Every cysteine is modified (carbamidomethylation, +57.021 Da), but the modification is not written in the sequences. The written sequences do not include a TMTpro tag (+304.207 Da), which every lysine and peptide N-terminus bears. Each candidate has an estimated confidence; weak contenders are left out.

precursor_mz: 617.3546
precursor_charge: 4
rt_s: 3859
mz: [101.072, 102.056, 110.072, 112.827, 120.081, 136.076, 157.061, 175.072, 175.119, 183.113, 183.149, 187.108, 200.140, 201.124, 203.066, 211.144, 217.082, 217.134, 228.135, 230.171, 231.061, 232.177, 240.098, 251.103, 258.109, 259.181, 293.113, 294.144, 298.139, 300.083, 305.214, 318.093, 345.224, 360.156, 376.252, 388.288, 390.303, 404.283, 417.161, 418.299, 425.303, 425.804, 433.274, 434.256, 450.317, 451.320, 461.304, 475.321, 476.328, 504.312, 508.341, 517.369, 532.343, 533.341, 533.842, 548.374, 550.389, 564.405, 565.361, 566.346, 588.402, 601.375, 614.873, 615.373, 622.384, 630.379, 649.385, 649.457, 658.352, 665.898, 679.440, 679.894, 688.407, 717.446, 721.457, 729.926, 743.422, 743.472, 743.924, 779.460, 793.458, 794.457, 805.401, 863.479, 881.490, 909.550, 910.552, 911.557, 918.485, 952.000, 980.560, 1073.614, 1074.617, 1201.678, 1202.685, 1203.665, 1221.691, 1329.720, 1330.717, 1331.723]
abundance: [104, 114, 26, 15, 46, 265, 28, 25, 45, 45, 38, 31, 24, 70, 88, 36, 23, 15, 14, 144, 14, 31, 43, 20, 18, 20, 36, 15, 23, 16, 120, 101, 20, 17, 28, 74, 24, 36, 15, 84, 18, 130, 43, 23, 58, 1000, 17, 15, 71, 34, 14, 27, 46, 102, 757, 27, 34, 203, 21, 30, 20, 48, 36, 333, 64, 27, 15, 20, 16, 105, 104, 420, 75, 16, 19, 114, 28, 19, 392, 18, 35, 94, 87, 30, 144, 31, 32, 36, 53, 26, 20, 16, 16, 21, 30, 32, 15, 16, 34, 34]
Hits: {"LKTDYEQVSDDIK": "99%"}
Mods: only the fixed ones; Molecular formula: C91[13C]21H183N19[15N]6O35; Monoisotopic mass: 2465.3835 Da; Mass error: +2.3 ppm; Bonds covered: 11 of 12; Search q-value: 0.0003; Measured neutral mass: 2465.389 Da; Order not shown by the fragments: none
Fragment annotation: {"101.07": "imm. Q", "102.06": "imm. E", "136.08": "imm. Y", "175.07": "int. SD-28", "187.11": "int. VS", "200.14": "int. QV-28", "203.07": "int. SD", "217.08": "int. TD", "228.14": "int. QV", "231.06": "int. DD", "240.10": "int. EQ-18", "258.11": "int. EQ", "293.11": "int. YE", "300.08": "int. SDD-18", "305.21": "tag ion", "318.09": "int. SDD", "390.30": "a1", "417.16": "int. VSDD", "418.30": "b1", "425.80": "b2^2", "451.32": "y1", "476.33": "b3^2", "533.84": "b4^2", "564.41": "y2", "615.37": "b5^2", "649.39": "int. KTD", "679.89": "b6^2", "743.92": "b7^2", "793.46": "b8^2", "794.46": "y4", "863.48": "y5-18", "881.49": "y5", "952.00": "b11^2", "980.56": "y6"}

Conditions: The sample analysed here came from Arabidopsis thaliana. Recorded for this sample: material: seedlings; medium: MS solid medium. The proteins underwent trypsin digestion. Precursors were fragmented using HCD; instrument: Q Exactive HF.